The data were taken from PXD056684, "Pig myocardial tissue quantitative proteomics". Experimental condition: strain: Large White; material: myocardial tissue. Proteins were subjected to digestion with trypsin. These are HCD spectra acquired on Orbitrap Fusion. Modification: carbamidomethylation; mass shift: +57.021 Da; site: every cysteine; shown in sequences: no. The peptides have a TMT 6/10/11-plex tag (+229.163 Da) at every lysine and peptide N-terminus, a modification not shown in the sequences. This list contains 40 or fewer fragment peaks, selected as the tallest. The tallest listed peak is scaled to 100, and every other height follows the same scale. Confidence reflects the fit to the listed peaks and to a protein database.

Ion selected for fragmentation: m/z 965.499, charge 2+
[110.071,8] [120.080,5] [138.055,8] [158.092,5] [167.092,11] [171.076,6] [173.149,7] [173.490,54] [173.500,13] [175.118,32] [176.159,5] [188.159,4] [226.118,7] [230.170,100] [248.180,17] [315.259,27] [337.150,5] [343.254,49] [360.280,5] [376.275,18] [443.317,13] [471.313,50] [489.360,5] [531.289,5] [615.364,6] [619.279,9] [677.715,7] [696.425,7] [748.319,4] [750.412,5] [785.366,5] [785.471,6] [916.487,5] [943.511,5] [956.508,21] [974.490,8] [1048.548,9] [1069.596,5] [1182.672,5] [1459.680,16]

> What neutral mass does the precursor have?
1928.983 Da, which is the difference m/z − 1.00728 multiplied by 2.

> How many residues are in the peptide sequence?
A total of 15 residues.

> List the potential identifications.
{"IQPQMELLEQGSGDR": "very high"}

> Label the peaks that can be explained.
mz,ion
158.092,y1-NH3+
175.118,y1+
226.118,int(QP)
230.170,tag ion
315.259,a1+
343.254,b1+
443.317,a2+
471.313,b2+
619.279,y6+
696.425,b4+
748.319,y7+
785.366,y14-H2O++
956.508,b6+
974.490,y9+
1069.596,b7+
1182.672,b8+
1459.680,y13+

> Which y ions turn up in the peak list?
y1, y6, y7, y9 and y13.

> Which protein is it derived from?
protein-ribulosamine 3-kinase (A0A8D0MWW2), residues 246 to 260; the same sequence is also encoded elsewhere (other genes: 6).